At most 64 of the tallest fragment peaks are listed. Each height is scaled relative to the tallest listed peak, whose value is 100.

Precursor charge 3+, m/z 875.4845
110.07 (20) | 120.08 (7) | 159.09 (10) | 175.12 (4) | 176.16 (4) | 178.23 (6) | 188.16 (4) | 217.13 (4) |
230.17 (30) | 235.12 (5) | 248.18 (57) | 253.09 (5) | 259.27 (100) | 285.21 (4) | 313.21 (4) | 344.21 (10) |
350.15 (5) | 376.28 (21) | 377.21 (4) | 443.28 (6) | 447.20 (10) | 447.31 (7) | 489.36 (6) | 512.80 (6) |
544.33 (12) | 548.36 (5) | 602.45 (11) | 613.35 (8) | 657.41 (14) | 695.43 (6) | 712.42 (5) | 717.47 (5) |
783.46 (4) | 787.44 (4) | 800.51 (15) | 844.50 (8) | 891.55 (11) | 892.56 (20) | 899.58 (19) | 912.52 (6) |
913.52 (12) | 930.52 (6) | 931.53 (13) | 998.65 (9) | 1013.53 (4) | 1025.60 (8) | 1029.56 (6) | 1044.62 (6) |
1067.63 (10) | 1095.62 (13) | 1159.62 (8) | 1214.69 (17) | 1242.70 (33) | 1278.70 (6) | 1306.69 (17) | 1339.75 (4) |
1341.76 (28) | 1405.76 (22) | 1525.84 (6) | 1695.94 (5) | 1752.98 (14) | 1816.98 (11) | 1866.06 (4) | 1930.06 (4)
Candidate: (tmt)-NVTIWSLPFPPHDPVFTAK(tmt) (confidence 0.90)
Intensity explained: 25%; Protein: Probable ATP-dependent helicase YpvA (ypvA, P50831); Residues: 559-577; Taxon: Bacillus subtilis; Order taken from the database: W5-D13, P14-V15
Peak assignments:
immonium H: 110.07
immonium F: 120.08
immonium W: 159.09
cleaved tag: 230.17
b1: 344.21
int PHD: 350.15
y1: 376.28
b2: 443.28
int PPHD: 447.20
y2: 447.31
b3: 544.33
y3: 548.36
b4: 657.41
y4: 695.43
y6: 891.55
b6-18: 912.52
b7-18: 1025.60
b15: 1930.06

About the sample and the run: Sample: Bacillus subtilis PY79. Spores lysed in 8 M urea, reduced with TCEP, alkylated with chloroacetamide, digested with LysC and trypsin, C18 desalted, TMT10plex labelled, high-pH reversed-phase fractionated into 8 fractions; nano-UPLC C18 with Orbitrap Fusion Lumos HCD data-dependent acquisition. Conditions of this sample: strain: PY79; material: mature spores; extract: high pH reversed-phase peptide fraction; fraction: 8. enzyme=trypsin.